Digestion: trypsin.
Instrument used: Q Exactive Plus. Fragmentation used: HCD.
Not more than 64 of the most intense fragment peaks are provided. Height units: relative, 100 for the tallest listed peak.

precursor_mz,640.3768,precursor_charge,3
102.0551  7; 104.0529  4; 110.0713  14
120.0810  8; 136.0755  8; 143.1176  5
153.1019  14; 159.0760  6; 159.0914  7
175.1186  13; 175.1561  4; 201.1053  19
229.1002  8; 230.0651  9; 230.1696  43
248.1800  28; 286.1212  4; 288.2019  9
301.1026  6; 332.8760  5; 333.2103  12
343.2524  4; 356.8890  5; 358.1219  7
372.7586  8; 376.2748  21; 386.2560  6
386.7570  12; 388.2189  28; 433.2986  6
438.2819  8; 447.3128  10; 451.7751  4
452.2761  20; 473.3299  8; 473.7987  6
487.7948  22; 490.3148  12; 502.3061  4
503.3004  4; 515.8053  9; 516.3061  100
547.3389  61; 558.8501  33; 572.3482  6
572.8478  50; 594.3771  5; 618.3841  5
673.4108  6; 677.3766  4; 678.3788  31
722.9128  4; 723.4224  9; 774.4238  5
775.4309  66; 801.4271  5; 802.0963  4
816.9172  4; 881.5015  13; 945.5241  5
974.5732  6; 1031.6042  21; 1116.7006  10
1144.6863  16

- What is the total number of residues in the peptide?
  The peptide is 13 residues long.

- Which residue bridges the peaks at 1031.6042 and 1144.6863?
  Observed 113.0821, residue mass 113.0841, matched to leucine or isoleucine (L/I).

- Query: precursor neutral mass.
  Mass (neutral) 1918.109 Da, computed as (m/z − 1.00728) × 3.

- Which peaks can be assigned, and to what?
  376.27  y1
433.30  y2
490.31  y3
547.34  y4
678.38  y5
775.43  y6
388.22  y6++
386.76  b3++
452.28  b4++
487.79  b5++
1031.60  b6
516.31  b6++
1144.69  b7
572.85  b7++
1116.70  a7
201.11  int PM-CO
229.10  int PM
286.12  int PMG
104.05  immonium M
230.17  intact tag

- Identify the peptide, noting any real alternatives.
  [+229.1629]-K[+229.1629]NAMAGLPMGGGK[+229.1629] (99%)

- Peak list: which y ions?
  y1, y2, y3, y4, y5 and y6.